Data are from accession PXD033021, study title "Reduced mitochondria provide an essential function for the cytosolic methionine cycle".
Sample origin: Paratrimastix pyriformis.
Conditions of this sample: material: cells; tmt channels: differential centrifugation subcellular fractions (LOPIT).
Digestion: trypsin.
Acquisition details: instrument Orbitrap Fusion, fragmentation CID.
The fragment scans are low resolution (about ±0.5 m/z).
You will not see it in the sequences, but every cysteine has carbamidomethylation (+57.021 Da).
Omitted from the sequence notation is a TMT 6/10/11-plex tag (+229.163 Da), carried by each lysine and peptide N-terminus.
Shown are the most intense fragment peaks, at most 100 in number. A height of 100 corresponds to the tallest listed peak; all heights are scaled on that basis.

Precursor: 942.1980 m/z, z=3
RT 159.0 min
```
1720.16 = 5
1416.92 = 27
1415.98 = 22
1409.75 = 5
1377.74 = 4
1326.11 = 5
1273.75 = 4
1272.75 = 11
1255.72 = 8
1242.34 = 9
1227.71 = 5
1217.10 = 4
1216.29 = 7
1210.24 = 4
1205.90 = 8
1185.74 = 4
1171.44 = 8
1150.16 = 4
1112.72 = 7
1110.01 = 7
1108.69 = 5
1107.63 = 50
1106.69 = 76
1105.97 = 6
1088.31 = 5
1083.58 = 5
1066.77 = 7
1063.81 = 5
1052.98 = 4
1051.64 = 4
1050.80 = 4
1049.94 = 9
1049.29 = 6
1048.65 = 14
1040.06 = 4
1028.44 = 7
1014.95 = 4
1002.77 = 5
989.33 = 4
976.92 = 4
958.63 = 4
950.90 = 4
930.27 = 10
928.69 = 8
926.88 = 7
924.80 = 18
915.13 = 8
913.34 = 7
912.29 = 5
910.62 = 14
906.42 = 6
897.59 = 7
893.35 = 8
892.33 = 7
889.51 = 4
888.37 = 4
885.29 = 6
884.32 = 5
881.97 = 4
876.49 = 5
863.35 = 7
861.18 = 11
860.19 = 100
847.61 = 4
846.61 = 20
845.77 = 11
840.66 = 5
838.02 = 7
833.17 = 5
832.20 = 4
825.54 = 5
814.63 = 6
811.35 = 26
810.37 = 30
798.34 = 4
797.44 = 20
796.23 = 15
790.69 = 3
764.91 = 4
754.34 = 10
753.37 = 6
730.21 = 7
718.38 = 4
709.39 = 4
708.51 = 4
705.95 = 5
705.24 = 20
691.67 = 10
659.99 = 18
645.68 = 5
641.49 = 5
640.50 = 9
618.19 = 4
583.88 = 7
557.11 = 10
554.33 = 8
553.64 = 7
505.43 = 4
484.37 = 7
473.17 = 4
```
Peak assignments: [(860.19, "b13++"), (1106.69, "y10+"), (1107.63, "y10+ M+1"), (810.37, "b12++"), (1415.98, "y13+"), (797.44, "y7+"), (705.24, "b10++"), (659.99, "y12++"), (1272.75, "b9+"), (557.11, "b8++"), (691.67, "y18+++"), (754.34, "b11++"), (640.50, "b4+"), (1049.94, "b17++"), (1171.44, "b19++"), (1255.72, "b9-NH3+"), (1112.72, "b8+"), (484.37, "y4+"), (1409.75, "b10+"), (798.34, "y7+ M+1"), (1273.75, "b9+ M+1")]
Call: LLAILCQACHPLVPPDALEPVLR
Est. probability: 99%
Modifications: only the fixed ones
Chemical formula: C125[13C]4H215N32[15N]O33S2
Monoisotopic mass: 2823.5706 Da
Cleavages seen: 11 of 22
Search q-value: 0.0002
Precursor neutral mass: 2823.572 Da
Residues whose order the peaks leave open: L1-I4, C6-A8, P14-D16, L18-E19, P20-R23